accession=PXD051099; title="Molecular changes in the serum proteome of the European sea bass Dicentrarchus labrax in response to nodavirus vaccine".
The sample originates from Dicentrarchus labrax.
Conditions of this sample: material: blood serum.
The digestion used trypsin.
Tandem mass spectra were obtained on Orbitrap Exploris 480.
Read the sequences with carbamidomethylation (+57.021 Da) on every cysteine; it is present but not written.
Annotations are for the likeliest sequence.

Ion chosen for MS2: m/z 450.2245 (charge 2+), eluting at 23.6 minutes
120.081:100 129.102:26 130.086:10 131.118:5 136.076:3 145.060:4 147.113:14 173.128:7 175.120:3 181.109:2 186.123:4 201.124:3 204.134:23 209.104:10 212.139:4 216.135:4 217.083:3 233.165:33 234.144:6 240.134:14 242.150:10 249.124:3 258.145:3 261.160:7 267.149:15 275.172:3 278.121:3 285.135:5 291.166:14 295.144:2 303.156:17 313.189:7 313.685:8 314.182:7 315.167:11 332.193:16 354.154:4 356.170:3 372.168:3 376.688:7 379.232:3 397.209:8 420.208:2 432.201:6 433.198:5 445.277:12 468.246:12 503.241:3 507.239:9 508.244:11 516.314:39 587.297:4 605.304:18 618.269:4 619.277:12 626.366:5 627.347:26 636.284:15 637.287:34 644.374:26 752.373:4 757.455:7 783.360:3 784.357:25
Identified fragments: 120.081 -> immonium F, 129.102 -> y_1-18, 605.304 -> y_5, 303.156 -> y_5^2, 267.149 -> a_2, 147.113 -> y_1, 468.246 -> y_4, 130.086 -> y_1-17, 397.209 -> y_3, 376.688 -> y_6^2, 234.144 -> y_2, 432.201 -> b_3, 752.373 -> y_6, 587.297 -> y_5-18, 216.135 -> y_2-18, 136.076 -> immonium Y, 356.170 -> internal FHA, 503.241 -> b_4, 372.168 -> internal HAY, 295.144 -> b_2
Leading candidate: FFHAYSK (confidence 0.99)
Molecular formula: C45H58N10O10; Matched intensity: 37%; Cleavages seen: 6 of 6; Protein: Sulfhydryl oxidase (qsox1, A0A8C4HSY1); Protein positions: 132-138; Residues the ladder does not order: none